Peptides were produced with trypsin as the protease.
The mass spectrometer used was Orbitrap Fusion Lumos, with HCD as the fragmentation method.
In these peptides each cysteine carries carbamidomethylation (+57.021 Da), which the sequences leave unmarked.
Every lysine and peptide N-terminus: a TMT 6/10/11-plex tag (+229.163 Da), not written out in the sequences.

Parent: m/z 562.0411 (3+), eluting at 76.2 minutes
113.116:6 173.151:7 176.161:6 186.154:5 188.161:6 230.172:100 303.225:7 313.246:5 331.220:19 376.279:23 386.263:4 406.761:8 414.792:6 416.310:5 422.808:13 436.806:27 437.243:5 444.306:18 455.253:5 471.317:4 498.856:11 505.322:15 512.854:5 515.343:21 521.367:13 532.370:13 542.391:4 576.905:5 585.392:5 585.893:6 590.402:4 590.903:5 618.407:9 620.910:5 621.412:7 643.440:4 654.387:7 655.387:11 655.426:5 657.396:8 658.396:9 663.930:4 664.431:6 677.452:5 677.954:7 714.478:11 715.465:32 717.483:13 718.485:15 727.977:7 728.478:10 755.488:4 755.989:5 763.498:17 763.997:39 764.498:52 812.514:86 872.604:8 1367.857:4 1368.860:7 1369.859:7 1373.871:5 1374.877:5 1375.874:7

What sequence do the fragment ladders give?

At charge 3+, a precursor m/z of 562.0411 gives a neutral mass of 1683.101 Da.

y series, read from the C-terminus, beginning at water plus a proton (19.018):
y1 376.279: +357.261 = K(+229.16)
y2 505.322: +129.043 = E
y3 618.407: +113.085 = L/I
y4 715.465: +97.058 = P
y5 812.514: +97.049 = P
Interval from the last y ion to the full peptide (MH+): 871.59 = a gap, left open

b ions, from the N-terminus, starting at a proton (1.007):
b1 331.220: +330.213 = T with the terminal +229.16
b2 444.306: +113.086 = L/I
b3 515.343: +71.037 = A
b4 872.604: +357.261 = K(+229.16)

Match: TLAKPPLEK, calculated mass 1683.090 Da. Telling L from I takes more than these masses.

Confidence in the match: 99%
Fragment assignments: 230.172: whole tag, 303.225: a1+, 331.220: b1+, 376.279: y1+, 406.761: y5++, 416.310: a2+, 436.806: b4++, 437.243: PPLE internal, 444.306: b2+, 505.322: y2+, 515.343: b3+, 542.391: LAK internal, 585.392: y6++, 585.893: y6++ iso1, 590.402: b7++, 590.903: b7++ iso1, 618.407: y3+, 620.910: y7++, 621.412: y7++ iso1, 677.452: y8++, 677.954: y8++ iso1, 715.465: y4+, 812.514: y5+, 872.604: b4+